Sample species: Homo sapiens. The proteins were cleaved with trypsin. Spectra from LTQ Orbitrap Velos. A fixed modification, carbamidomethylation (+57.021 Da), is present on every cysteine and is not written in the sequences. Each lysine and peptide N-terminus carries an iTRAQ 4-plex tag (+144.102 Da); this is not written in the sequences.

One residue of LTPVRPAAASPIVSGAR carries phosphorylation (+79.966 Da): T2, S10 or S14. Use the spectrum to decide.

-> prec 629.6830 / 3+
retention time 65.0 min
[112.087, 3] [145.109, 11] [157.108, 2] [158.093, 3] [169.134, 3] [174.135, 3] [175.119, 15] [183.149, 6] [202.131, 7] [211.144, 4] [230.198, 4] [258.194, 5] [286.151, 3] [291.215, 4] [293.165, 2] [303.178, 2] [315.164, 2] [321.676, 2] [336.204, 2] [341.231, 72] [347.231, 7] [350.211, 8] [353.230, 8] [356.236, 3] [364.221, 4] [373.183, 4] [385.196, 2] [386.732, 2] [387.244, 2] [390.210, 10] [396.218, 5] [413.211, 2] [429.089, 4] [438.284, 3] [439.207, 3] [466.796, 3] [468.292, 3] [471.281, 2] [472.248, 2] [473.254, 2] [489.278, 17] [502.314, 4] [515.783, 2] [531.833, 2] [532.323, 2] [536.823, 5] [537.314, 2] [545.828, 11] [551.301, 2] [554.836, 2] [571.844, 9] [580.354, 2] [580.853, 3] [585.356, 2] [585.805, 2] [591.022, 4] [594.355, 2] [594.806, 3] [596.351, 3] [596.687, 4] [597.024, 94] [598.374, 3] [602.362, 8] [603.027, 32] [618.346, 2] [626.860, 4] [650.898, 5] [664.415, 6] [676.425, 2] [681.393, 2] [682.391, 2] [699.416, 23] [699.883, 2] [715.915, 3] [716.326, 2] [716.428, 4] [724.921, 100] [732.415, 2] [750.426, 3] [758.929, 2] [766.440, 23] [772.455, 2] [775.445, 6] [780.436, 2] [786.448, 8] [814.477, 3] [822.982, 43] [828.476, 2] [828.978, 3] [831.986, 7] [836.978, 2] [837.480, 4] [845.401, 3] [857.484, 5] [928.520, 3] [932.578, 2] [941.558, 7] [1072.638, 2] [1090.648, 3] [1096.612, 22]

Compatible with y(15)++ at 724.921, y(8) at 786.448 and y(12) at 1096.612: T2. Not compatible: S10. The evidence from y(7) at 699.416, y(15)++ at 724.921 and y(12) at 1096.612 fits T2 and not S14. The peptide is LT[Phospho]PVRPAAASPIVSGAR, with the modification on T2.

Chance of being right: 0.99
Peak assignments: 112.087 is immonium R-NH3, 145.109 is tag ion, 157.108 is y(1)-H2O, 158.093 is y(1)-NH3, 175.119 is y(1), 183.149 is int(PI-CO), 211.144 is int(PI), 230.198 is a(1), 258.194 is b(1), 286.151 is y(3)-NH3, 303.178 is y(3), 315.164 is int(VSGA), 341.231 is b(2)-H3PO4, 347.231 is b(5)-H3PO4++, 350.211 is y(7)++, 353.230 is int(PVR), 373.183 is y(4)-NH3, 390.210 is y(4), 396.218 is b(5)++, 438.284 is b(3)-H3PO4, 439.207 is b(2), 466.796 is b(8)-H3PO4++, 472.248 is y(5)-NH3, 489.278 is y(5), 502.314 is b(9)-H3PO4++, 515.783 is b(8)++, 545.828 is b(10)-H3PO4++, 551.301 is b(9)++, 594.355 is b(11)-H3PO4++, 597.024 is p-H3PO4+++, 602.362 is y(6), 618.346 is y(13)-NH3++, 626.860 is y(13)++, 650.898 is b(12)-H3PO4++, 682.391 is y(7)-NH3, 699.416 is y(7), 699.883 is b(12)++, 715.915 is y(15)-H2O++, 716.428 is y(15)-H2O++ iso1, 724.921 is y(15)++, 766.440 is y(16)-H3PO4++, 772.455 is b(15)-H3PO4++, 786.448 is y(8), 857.484 is y(9), 928.520 is y(10), 932.578 is b(8)-H3PO4, 1090.648 is b(10)-H3PO4, 1096.612 is y(12)